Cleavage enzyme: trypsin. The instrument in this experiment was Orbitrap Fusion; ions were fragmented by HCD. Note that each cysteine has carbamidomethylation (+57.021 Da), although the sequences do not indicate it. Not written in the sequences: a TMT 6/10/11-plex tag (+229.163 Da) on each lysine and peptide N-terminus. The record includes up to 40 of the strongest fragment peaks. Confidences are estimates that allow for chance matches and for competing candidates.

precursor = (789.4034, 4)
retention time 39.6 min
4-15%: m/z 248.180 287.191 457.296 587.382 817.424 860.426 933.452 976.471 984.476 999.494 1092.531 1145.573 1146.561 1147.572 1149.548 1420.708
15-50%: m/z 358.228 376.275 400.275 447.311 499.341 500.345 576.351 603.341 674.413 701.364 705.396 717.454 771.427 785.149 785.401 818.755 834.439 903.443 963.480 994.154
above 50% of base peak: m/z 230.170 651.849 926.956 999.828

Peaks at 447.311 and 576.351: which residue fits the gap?
A residue mass of 129.043, that of glutamate (E), matches the observed gap of 129.040.

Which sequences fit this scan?
QVEDEKN[Deamidated]SFREQLEEEEEAK
Confidence: confident, 99%

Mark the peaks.
whole tag 230.17
b7²⁺ 651.85
y13²⁺ 926.96
b4 701.36
y2 447.31
y1 376.28
y3 576.35
b1 358.23
y5 834.44
y4 705.40
y16³⁺ 818.76
b18³⁺ 903.44
precursor-NH3⁴⁺ 785.15
y6 963.48
precursor-NH3⁴⁺ isotope 785.40
y14²⁺ 984.48
y7 1092.53
b17³⁺ 860.43
b2 457.30

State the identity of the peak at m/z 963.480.
The signal at m/z 963.480 is annotated y6: the last 6 residues (EEEEAK), charge 1+.

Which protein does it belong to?
Myosin-9 (MYH9, P35579), residues 1333 to 1352.

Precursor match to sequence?
Compared with the calculated m/z (789.4053), the error amounts to -2.4 ppm.